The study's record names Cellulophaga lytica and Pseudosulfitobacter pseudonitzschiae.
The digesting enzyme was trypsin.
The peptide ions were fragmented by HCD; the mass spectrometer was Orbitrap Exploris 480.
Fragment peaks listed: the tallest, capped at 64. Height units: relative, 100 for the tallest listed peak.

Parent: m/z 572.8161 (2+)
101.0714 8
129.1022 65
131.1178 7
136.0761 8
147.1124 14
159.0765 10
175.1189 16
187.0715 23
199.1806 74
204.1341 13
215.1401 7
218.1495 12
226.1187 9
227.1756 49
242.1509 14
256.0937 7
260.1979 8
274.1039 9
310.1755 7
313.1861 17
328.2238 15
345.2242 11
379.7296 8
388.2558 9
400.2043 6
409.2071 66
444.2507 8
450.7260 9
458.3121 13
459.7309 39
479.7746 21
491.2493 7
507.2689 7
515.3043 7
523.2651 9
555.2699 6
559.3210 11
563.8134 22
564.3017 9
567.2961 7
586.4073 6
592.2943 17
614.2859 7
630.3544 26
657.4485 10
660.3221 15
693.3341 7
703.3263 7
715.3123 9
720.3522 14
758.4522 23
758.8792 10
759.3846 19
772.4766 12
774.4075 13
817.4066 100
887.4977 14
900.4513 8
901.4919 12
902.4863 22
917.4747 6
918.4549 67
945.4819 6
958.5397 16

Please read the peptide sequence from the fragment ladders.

Taking the precursor at m/z 572.8161 with its charge of 2+, we get a neutral mass of 1143.618 Da.

Reading from the C-terminal end, the y series starts at water plus a proton (19.018):
y1 147.1124: +128.0946 = K
y2 204.1341: +57.0217 = G
y? 491.2493: +287.1152 = possibly T + W (order not shown)
y? 592.2943: +101.0450 = T
y? 720.3522: +128.0579 = Q
y? 817.4066: +97.0544 = P
y? 918.4549: +101.0483 = T
Delta mass, final y ion to intact peptide (MH+): 226.17 = perhaps L/I + L/I

Starting from a proton (1.007), the b series reads from the N-terminus:
b2 227.1756: +226.1683 = perhaps L/I + L/I
b3 328.2238: +101.0482 = T

What the steps support is [gap 226.1683]TPQT[gap 287.1152]GK; they leave the rest open.

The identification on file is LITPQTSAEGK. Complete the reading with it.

226.1683 Da is LI, whose residues add up to 226.168.
287.1152 Da is SAE, whose residues add up to 287.112.
The whole peptide comes to 1143.614 Da, against 1143.618 measured.

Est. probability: 99%
Annotated peaks:
mz,ion
147.1124,y1
204.1341,y2
491.2493,y5
592.2943,y6
720.3522,y7
817.4066,y8
409.2071,y8(2+)
918.4549,y9
459.7309,y9(2+)
227.1756,b2
328.2238,b3
129.1022,y1-H2O
703.3263,y7-NH3
400.2043,y8-H2O(2+)
900.4513,y9-H2O
450.7260,y9-H2O(2+)
507.2689,y10-H2O(2+)
199.1806,a2
563.8134,precursor-H2O(2+)
564.3017,precursor-NH3(2+)
159.0765,SA internal
187.0715,EG internal
215.1401,IT internal
226.1187,PQ internal
101.0714,immonium Q